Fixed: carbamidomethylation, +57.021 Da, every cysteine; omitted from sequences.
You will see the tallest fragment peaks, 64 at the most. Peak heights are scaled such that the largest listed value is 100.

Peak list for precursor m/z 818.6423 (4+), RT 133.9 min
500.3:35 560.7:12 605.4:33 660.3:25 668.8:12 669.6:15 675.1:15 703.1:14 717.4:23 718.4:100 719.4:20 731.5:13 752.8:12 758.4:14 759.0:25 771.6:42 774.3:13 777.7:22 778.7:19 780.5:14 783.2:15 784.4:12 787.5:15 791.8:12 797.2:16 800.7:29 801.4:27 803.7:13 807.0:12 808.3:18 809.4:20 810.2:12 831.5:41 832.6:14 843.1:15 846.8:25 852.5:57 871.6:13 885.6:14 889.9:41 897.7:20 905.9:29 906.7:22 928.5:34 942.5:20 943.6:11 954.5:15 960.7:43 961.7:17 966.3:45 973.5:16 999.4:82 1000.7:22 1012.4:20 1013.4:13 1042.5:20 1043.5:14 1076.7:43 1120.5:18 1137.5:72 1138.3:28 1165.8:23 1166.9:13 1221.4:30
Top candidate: no peptide assigned
Measured neutral mass: 3270.540 Da

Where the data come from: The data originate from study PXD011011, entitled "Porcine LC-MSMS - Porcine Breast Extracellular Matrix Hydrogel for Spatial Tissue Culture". Biological source: Sus scrofa domesticus. Protein digestion was performed with trypsin. These spectra were measured on LTQ Orbitrap Elite. Fragments were measured at unit resolution, so match them within 0.5 m/z.